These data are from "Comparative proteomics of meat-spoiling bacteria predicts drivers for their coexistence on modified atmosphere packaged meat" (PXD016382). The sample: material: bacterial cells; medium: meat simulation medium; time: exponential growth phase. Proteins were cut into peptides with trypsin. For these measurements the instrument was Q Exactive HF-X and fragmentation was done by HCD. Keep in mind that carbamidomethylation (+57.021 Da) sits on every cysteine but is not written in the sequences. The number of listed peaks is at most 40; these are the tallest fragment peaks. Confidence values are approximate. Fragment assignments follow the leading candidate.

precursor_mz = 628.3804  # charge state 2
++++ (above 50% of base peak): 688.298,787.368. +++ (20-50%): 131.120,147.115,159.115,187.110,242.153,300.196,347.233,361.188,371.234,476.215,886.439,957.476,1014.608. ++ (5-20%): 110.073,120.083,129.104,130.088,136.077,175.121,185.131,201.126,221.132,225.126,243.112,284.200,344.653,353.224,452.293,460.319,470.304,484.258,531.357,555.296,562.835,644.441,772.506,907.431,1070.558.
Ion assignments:
147.115	y1+
347.233	y3+
460.319	y4+
531.357	y5+
644.441	y6+
772.506	y7+
1014.608	y9+
242.153	b2+
484.258	b4+
129.104	y1-H2O+
130.088	y1-NH3+
562.835	y10-H2O++
225.126	b2-NH3+
First choice: LQNQQLAISIK, probability 99%
Mods: none | Elemental formula: C55H98N16O17 | Monoisotopic mass: 1254.7296 Da | Intensity explained: 25% | Order not fixed by the main ion series: L1-Q2, N3-Q4, S9-I10